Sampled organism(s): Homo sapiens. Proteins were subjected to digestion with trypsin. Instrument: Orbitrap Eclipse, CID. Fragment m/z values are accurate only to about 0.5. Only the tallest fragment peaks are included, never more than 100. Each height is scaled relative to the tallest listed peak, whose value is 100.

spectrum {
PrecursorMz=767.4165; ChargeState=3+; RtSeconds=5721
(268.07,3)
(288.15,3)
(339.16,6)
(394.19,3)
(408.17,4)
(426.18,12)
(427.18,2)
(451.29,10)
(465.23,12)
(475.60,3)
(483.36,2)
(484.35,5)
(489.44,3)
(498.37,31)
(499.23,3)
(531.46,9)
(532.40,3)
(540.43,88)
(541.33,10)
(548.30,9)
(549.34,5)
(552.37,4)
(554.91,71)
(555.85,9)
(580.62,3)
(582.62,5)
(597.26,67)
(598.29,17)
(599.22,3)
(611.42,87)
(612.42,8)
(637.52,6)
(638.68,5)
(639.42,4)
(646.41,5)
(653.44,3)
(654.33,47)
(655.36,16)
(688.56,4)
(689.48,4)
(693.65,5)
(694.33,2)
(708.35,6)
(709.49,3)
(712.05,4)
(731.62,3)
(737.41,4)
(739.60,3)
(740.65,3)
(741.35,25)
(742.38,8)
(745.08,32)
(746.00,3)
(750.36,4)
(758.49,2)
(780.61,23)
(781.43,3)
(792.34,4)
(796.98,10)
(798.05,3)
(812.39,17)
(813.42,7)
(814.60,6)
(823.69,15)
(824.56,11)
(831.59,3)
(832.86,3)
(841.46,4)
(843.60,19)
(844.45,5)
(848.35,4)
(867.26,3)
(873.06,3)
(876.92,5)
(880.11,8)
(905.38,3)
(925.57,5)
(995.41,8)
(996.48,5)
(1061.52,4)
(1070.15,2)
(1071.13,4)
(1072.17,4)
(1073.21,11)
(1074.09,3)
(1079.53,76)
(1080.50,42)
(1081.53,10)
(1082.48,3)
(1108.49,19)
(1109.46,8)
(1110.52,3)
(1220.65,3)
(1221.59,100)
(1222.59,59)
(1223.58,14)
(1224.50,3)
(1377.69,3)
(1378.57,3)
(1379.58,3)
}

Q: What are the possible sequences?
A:
  [+304.2071]-WENNFLIPGLASGPPDLR 99%

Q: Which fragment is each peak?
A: 288.15 (y2); 498.37 (b5 2+); 531.46 (y11-H2O 2+); 540.43 (y11 2+); 554.91 (b6 2+); 597.26 (y5); 598.29 (y5 iso1); 611.42 (b7 2+); 653.44 (y13 2+); 654.33 (y6); 655.36 (y6 iso1); 741.35 (y7); 742.38 (y7 iso1); 745.08 (b10 2+); 780.61 (b11 2+); 812.39 (y8); 813.42 (y8 iso1); 843.60 (b13-H2O 2+); 848.35 (b4); 925.57 (y9); 995.41 (b5); 996.48 (b5 iso1); 1079.53 (y11); 1080.50 (y11 iso1); 1108.49 (b6); 1109.46 (b6 iso1); 1221.59 (b7); 1222.59 (b7 iso1)

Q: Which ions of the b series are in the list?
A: b4, b5, b6, b7, b10 and b11.

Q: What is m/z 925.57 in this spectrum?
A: The identity of the m/z 925.57 peak is y9: the last 9 residues (LASGPPDLR), charge 1+.